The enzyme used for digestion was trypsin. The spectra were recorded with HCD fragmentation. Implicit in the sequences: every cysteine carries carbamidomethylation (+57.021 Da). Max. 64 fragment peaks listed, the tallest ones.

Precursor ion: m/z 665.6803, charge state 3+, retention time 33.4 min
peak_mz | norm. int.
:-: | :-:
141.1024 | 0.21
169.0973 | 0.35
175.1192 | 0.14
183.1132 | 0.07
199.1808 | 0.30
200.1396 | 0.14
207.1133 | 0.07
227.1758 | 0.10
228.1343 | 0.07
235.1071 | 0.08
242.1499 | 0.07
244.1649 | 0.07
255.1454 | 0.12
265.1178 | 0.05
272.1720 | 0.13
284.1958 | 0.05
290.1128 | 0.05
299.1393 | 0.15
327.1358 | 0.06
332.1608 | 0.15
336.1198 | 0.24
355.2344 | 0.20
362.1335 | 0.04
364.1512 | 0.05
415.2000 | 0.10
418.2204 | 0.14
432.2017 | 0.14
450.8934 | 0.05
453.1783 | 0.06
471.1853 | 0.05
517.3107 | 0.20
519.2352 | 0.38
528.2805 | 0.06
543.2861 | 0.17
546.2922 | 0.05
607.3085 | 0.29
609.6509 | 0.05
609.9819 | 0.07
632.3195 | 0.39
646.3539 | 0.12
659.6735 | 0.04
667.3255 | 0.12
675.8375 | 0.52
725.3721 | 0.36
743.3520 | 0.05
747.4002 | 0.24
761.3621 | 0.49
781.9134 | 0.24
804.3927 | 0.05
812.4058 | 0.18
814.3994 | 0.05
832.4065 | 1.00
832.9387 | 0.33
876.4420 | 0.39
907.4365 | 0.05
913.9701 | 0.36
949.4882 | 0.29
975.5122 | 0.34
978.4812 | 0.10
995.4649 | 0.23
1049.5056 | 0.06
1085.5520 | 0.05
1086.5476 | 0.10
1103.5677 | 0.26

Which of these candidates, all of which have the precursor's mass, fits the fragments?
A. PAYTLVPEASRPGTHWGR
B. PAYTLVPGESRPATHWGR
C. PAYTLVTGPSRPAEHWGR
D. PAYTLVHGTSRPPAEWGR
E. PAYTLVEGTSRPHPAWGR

D
Count the b and y ions that match: 10 for A, 10 for B, 10 for C, 12 for D and 10 for E.

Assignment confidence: high, 99%
What each peak is: 141.1024 = a2, 169.0973 = b2, 175.1192 = y1, 332.1608 = b3, 415.2000 = b4-H2O, 418.2204 = y3, 546.2922 = b5, 607.3085 = y11²⁺, 609.6509 = y16³⁺, 609.9819 = y16³⁺ isotope, 659.6735 = p-H2O³⁺, 667.3255 = y12-NH3²⁺, 675.8375 = y12²⁺, 725.3721 = y13²⁺, 781.9134 = y14²⁺, 812.4058 = y7, 913.9701 = y16²⁺, 949.4882 = y17²⁺